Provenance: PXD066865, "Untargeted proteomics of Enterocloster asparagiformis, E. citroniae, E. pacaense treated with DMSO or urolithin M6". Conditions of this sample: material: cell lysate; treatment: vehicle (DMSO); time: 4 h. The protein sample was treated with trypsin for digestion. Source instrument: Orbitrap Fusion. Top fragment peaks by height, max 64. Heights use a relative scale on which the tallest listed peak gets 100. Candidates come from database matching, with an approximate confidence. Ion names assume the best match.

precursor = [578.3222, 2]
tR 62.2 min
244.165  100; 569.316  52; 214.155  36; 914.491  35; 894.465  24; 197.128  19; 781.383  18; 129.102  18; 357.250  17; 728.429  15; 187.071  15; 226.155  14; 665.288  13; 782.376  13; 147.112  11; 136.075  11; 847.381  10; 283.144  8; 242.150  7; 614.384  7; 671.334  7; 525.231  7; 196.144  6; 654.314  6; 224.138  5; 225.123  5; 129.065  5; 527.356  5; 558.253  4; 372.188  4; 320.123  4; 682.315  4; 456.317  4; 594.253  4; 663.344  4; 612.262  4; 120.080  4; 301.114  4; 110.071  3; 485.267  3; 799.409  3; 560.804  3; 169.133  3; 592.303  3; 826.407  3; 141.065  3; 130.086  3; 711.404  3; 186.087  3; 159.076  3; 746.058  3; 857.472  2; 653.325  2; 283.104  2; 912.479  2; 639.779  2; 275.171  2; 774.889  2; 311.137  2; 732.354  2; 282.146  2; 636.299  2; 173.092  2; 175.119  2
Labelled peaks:
147.112 → y1 +K
244.165 → y2 +P
357.250 → y3 +I
456.317 → y4 +V
527.356 → y5 +A
614.384 → y6 +S
728.429 → y7 +N
857.472 → y8 +E
914.491 → y9 +G
242.150 → b2 +QI
912.479 → b9
129.102 → y1-H2O
130.086 → y1-NH3
226.155 → y2-H2O
711.404 → y7-NH3
224.138 → b2-H2O
225.123 → b2-NH3
282.146 → b3-NH3
525.231 → b5-NH3
612.262 → b6-NH3
682.315 → b7-H2O
781.383 → b8-H2O
894.465 → b9-H2O
214.155 → a2
569.316 → precursor-H2O^2
141.065 → int. SA-H2O
159.076 → int. SA
187.071 → int. GE
283.104 → int. GEN-H2O
301.114 → int. GEN
372.188 → int. NSAV
Suggested sequence: QIGENSAVIPK
Chance of being right: 99%
Mods: none
Formula: C50H86N14O17
Theoretical neutral mass: 1154.6295 Da
Intensity explained: 72%
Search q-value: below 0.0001
Species: Enterocloster hominis
Stretches of unproven order: Q1-I2